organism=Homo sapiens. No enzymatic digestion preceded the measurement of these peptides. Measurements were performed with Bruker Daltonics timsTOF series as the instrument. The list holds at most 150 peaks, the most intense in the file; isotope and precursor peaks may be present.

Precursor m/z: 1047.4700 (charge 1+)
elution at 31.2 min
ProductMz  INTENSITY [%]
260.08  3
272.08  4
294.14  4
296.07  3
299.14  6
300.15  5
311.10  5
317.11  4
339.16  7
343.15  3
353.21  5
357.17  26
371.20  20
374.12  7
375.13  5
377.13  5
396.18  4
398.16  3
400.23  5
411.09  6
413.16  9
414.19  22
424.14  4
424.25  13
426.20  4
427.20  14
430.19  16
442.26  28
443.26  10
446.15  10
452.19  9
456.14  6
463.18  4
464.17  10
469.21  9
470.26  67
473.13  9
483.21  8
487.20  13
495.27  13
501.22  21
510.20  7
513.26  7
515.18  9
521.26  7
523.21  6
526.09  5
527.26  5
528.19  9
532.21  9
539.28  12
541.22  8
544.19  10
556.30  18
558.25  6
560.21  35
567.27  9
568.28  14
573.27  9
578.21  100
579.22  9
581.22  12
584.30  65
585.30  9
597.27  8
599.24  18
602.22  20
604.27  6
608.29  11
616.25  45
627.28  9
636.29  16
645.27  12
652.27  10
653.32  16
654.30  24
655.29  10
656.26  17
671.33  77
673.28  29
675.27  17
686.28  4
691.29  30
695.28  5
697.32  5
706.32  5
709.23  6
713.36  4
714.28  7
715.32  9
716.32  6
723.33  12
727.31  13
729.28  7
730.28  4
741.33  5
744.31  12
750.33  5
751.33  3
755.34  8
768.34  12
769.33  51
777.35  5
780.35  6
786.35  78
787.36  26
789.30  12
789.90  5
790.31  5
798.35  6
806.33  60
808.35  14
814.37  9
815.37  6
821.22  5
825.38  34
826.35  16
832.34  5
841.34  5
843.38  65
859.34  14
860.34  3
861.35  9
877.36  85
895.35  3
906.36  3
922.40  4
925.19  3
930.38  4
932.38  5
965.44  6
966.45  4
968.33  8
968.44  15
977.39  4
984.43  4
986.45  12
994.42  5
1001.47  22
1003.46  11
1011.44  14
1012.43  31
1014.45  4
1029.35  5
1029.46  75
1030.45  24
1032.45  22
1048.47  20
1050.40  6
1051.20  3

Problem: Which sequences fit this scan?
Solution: {"AVADLNSDGW": "confident"}

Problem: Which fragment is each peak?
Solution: internal-SDG = 260.08 | internal-ADL = 300.15 | internal-NSD = 317.11 | internal-DLN = 343.15 | b4 = 357.17 | internal-NSDG = 374.12 | internal-ADLN = 414.19 | internal-DLNS = 430.19 | a5 = 442.26 | a5 iso1 = 443.26 | y4-H2O = 446.15 | y4 = 464.17 | b5 = 470.26 | a6 = 556.30 | y5-H2O = 560.21 | b6-NH3 = 567.27 | y5 = 578.21 | y5 iso1 = 579.22 | b6 = 584.30 | b6 iso1 = 585.30 | b7-H2O = 653.32 | b7-NH3 = 654.30 | b7 = 671.33 | y6-H2O = 673.28 | y6 = 691.29 | b8-H2O = 768.34 | b8-NH3 = 769.33 | b8 = 786.35 | b8 iso1 = 787.36 | y7-NH3 = 789.30 | y7-NH3 iso1 = 790.31 | y7 = 806.33 | a9 = 815.37 | b9-H2O = 825.38 | b9-NH3 = 826.35 | b9 = 843.38 | y8-H2O = 859.34 | y8-H2O iso1 = 860.34 | y8 = 877.36 | parent-H2O = 1029.46 | parent-H2O iso1 = 1030.45